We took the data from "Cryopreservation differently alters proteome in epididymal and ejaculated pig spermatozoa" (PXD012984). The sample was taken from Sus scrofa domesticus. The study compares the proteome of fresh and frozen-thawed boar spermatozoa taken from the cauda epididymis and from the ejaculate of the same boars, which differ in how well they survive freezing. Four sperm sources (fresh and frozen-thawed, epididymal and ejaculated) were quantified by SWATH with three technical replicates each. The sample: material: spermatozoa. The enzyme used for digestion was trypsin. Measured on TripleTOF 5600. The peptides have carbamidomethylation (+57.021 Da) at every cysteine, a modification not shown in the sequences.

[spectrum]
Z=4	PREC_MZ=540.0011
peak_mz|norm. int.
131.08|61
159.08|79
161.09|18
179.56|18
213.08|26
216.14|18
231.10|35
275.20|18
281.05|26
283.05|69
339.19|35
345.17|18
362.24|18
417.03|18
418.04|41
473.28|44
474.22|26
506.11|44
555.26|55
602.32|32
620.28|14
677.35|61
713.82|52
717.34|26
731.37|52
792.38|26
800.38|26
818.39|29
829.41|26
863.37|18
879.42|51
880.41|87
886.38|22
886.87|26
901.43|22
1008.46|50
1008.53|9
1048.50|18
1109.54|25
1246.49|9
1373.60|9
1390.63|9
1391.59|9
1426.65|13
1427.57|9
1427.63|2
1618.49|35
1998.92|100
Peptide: SAVKSEESTETESDWESKK (0.99)
Modifications: none
Monoisotopic mass: 2155.9757 Da
Backbone bonds with an ion: 11 of 18
Precursor neutral mass: 2155.975 Da
Order not shown by the fragments: S1-A2, V3-K4, S5-E6, T9-E10, W15-E16, S17-K19
Assignments: 131.08 (a2) | 339.19 (y5 2+) | 362.24 (y3) | 474.22 (internal KSEE) | 555.26 (y9 2+) | 602.32 (b6) | 677.35 (y5) | 713.82 (y12 2+) | 731.37 (b7) | 792.38 (y6) | 800.38 (b8-H2O) | 818.39 (b8) | 879.42 (y7) | 886.38 (y15 2+) | 901.43 (b9-H2O) | 1008.46 (y8) | 1048.50 (b10) | 1426.65 (y12) | 1998.92 (y17)